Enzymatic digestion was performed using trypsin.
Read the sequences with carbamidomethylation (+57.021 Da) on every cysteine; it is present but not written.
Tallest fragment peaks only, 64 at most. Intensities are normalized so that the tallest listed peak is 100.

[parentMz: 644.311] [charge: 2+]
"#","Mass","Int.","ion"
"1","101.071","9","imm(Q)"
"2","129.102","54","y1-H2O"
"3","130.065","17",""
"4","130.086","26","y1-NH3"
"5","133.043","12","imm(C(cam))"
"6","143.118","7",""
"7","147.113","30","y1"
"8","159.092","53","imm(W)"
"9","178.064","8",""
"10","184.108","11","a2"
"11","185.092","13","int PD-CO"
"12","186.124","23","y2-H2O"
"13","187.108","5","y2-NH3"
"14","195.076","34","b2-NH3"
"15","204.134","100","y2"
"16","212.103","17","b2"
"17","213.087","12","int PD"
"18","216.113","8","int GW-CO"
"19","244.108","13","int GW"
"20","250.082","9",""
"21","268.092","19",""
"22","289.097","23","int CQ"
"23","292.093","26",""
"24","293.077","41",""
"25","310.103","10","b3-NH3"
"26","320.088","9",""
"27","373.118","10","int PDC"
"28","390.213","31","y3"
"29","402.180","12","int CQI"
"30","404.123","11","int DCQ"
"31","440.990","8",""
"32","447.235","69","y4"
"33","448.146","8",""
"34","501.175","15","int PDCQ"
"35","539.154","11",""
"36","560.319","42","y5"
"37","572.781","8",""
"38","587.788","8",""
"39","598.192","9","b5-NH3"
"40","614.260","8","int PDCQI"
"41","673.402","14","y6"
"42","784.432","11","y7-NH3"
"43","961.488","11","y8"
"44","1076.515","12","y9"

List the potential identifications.
#1 NPDCQILGWGK, very high, 99%

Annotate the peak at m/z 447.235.
The ion at m/z 447.235 is y4, corresponding to the last 4 residues (GWGK), charge 1+.

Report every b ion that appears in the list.
b2.

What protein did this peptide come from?
Kallikrein i (Klk6, A0A1R3UDT9), residues 151 to 161.

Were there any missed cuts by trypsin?
No missed sites.